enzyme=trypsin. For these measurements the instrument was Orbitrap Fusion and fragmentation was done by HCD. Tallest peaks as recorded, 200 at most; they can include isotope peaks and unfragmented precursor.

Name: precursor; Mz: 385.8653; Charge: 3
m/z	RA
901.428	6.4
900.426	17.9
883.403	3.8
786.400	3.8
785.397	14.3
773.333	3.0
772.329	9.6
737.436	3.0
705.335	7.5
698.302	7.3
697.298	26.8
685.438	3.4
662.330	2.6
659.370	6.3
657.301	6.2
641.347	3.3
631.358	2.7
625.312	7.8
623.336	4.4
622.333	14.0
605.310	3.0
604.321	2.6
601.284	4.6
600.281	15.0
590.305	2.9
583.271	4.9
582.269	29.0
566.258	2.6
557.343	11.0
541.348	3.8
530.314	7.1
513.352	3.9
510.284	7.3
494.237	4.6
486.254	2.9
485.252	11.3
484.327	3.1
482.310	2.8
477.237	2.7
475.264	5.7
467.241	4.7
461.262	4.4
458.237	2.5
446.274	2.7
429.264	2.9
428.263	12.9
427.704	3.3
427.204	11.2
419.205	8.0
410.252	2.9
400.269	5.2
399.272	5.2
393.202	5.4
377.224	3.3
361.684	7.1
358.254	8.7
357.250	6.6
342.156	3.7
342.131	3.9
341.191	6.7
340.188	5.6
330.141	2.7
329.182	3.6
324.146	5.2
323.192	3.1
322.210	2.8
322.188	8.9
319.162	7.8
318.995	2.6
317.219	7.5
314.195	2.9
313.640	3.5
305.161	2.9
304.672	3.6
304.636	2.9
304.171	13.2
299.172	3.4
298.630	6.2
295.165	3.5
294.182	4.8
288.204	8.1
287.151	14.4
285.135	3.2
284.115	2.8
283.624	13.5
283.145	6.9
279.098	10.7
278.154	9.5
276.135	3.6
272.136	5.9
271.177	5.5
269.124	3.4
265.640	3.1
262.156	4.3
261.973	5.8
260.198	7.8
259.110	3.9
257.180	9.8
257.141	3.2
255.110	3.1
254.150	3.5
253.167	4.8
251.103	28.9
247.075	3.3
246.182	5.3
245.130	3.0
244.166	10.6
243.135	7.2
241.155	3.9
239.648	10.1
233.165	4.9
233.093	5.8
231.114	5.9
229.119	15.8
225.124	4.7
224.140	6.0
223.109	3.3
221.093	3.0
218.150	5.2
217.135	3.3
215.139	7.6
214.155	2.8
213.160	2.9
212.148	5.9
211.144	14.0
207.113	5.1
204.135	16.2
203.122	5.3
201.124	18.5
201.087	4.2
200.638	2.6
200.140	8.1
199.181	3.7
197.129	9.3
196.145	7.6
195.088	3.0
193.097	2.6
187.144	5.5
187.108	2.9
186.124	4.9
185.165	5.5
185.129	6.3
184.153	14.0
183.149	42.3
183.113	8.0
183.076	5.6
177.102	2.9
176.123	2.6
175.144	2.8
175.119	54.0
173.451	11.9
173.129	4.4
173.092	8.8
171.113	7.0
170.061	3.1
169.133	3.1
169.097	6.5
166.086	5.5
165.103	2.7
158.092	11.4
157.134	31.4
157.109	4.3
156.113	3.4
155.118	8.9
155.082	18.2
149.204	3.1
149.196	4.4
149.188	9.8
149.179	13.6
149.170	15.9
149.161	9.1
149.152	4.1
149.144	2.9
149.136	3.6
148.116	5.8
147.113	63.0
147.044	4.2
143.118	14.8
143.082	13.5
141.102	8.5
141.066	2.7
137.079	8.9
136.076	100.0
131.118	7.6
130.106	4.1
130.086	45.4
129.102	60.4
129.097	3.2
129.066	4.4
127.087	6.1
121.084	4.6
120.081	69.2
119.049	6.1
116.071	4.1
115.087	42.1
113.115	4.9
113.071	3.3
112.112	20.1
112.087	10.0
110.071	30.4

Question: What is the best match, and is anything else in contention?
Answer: AAIDYFRN(+0.98)GK - firm, 99%

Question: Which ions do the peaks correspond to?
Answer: y1 at 147.113 | y2 at 204.135 | y3 at 319.162 | y4 at 475.264 | y5 at 622.333 | y6 at 785.397 | y6++ at 393.202 | y7 at 900.426 | b2 at 143.082 | y1-H2O at 129.102 | y1-NH3 at 130.086 | y2-H2O at 186.124 | y2-NH3 at 187.108 | y4-NH3 at 458.237 | y5-NH3 at 605.310 | y7-NH3 at 883.403 | a2 at 115.087 | internal FRN(+0.98) at 419.205 | internal YFR at 467.241 | internal DYFR at 582.269 | imm. R-NH3 at 112.087 | imm. F at 120.081 | imm. Y at 136.076 | imm. F isotope at 121.084 | y1-H2O isotope at 130.106 | imm. Y isotope at 137.079 | y1 isotope at 148.116 | internal DYFR isotope at 583.271 | y5 isotope at 623.336 | y6 isotope at 786.400 | y7 isotope at 901.428

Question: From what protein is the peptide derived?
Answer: BD-FAE-like domain-containing protein (HMPREF0397_0259, D5RAM4), residues 415 to 424.